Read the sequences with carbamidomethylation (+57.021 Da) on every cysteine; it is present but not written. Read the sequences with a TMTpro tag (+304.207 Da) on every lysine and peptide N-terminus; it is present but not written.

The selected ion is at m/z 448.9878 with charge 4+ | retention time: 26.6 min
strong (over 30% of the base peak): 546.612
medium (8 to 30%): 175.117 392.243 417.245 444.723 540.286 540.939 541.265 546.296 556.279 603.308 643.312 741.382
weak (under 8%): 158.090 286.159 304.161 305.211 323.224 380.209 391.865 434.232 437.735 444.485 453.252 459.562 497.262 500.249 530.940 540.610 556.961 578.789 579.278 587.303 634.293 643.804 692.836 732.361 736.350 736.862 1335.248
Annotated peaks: 175.12: y1, 304.16: y2, 417.25: y3, 546.30: y4, 603.31: y5, 380.21: y6(2+), 444.72: y7(2+), 587.30: y9(2+), 391.87: y9(3+), 392.24: b1, 453.25: b5(2+), 497.26: b10(3+), 540.29: b11(3+), 158.09: y1-NH3, 500.25: y8-H2O(2+), 578.79: y9-NH3(2+), 643.31: y10-NH3(2+), 692.84: y11-NH3(2+), 444.49: precursor-H2O(4+)
Call: SVEREERGELER
Chance of being right: 0.99
PTMs: only the fixed ones | Formula: C67[13C]7H126N22[15N]2O27 | Theoretical neutral mass: 1791.9400 Da | Error: -10.0 ppm | Bond coverage: 9 of 11 | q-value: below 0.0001 | Order taken from the database: V2-E3, R4-E5

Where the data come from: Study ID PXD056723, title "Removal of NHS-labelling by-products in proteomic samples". The study's record names Homo sapiens and Bos taurus. The study develops a post-labelling treatment to reverse over-labelling of serine, threonine and tyrosine residues by NHS-ester isobaric (TMT) reagents, aiming to improve identification and quantitation. A BSA/casein digest was treated with methanol, ammonium hydroxide, hydroxylamine or methylamine, and TMTpro-labelled Expi293 human cell peptides were quenched with Tris, hydroxylamine or methylamine, then pooled and phospho-enriched to test compatibility with phosphopeptides. Experimental condition: strain: Expi293; material: cell line tryptic peptides; treatment: Tris quench. The digest was prepared with trypsin. Setup: Orbitrap Ascend, HCD.